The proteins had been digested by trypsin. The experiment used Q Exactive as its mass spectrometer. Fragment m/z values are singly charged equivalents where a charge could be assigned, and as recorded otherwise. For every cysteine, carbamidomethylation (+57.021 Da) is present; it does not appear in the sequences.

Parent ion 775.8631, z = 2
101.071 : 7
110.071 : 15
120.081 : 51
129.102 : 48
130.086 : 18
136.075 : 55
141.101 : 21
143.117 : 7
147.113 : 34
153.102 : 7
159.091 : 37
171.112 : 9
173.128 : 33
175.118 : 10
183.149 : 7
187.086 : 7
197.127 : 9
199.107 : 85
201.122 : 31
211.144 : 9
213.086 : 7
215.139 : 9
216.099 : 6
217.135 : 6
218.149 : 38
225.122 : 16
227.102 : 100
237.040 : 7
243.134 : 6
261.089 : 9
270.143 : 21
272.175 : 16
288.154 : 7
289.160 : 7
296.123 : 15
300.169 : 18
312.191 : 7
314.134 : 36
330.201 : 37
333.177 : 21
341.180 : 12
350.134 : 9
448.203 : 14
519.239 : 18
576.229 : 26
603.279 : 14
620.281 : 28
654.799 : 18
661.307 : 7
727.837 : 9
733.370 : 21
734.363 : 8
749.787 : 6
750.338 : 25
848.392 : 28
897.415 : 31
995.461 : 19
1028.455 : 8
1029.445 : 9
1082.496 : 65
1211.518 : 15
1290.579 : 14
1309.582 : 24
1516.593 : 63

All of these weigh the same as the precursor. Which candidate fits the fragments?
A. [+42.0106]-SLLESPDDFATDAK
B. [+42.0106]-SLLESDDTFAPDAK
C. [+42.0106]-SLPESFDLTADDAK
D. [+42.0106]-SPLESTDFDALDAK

Answer: C
b and y ions matched to peaks: 5 for A, 5 for B, 12 for C and 6 for D.

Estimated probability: 0.99
Peaks accounted for: 120.081 imm(F); 129.102 y1-18; 130.086 y1-17; 147.113 y1; 201.122 y2-17; 215.139 a2; 218.149 y2; 225.122 b2-18; 243.134 b2; 296.123 internal-PES-18; 312.191 a3; 314.134 internal-PES; 333.177 y3; 350.134 internal-SFD; 448.203 y4; 519.239 y5; 576.229 internal-PESFD; 620.281 y6; 654.799 y12(2+); 733.370 y7; 848.392 y8; 995.461 y9; 1082.496 y10; 1290.579 y12-18